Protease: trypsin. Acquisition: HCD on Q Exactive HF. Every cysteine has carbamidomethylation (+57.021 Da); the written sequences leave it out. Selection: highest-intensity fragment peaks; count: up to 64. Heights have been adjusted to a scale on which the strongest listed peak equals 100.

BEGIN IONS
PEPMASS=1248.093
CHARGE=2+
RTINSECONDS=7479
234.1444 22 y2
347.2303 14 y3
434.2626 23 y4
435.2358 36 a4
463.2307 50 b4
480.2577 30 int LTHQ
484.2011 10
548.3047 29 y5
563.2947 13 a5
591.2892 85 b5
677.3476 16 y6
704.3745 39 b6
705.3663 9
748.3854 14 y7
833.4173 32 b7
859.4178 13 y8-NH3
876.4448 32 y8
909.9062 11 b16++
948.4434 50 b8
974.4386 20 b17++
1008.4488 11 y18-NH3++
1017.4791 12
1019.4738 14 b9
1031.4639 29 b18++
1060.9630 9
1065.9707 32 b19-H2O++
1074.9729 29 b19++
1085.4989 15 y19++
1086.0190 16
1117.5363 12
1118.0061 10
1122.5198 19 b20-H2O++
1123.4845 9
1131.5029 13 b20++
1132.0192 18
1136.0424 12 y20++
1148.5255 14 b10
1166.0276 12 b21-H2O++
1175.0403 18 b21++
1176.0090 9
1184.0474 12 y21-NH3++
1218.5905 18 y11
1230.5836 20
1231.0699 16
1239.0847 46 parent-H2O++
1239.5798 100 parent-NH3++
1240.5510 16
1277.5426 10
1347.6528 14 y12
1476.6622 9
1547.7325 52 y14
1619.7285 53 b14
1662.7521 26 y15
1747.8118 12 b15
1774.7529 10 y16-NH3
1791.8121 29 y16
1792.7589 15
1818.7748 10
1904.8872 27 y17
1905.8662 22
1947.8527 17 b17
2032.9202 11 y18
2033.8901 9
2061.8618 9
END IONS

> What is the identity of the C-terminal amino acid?
K (lysine).

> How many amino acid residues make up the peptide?
The peptide has 22 residues.

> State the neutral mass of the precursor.
Mass (neutral) 2494.171 Da, computed as (m/z − 1.00728) × 2.

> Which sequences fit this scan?
(-17.03)-QLTHQLEDAEERADQAENSLSK (0.99)